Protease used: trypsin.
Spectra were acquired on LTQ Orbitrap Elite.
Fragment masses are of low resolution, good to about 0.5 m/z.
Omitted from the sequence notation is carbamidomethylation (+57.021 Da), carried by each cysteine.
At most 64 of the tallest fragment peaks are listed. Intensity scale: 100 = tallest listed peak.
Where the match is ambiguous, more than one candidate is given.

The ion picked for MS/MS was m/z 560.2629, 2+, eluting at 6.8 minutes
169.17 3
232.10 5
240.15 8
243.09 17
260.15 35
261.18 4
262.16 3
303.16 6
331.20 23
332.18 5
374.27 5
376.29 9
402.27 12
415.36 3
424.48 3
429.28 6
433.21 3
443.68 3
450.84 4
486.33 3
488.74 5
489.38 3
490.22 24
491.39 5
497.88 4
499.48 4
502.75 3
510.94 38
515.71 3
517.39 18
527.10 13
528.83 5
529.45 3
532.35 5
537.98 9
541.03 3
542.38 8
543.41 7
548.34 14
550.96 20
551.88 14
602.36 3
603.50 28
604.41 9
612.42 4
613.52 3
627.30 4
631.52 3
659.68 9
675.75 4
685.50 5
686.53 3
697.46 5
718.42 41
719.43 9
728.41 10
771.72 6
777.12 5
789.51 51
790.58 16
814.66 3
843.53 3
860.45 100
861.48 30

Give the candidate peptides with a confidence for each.
VCAADINNSR (confidence 0.99)

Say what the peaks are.
376.29,y3 +NSR
490.22,y4 +N
603.50,y5 +I
718.42,y6 +D
789.51,y7 +A
860.45,y8 +A
510.94,y9(2+) +C
260.15,b2 +VC
331.20,b3 +A
402.27,b4 +A
517.39,b5 +D
843.53,y8-NH3
612.42,b6-H2O
232.10,a2
303.16,a3
374.27,a4
602.36,a6
491.39,y4 isotope
604.41,y5 isotope
719.43,y6 isotope
790.58,y7 isotope
861.48,y8 isotope

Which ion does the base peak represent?
At m/z 860.45 the ion is y8, which denotes the last 8 residues (AADINNSR), charge 1+.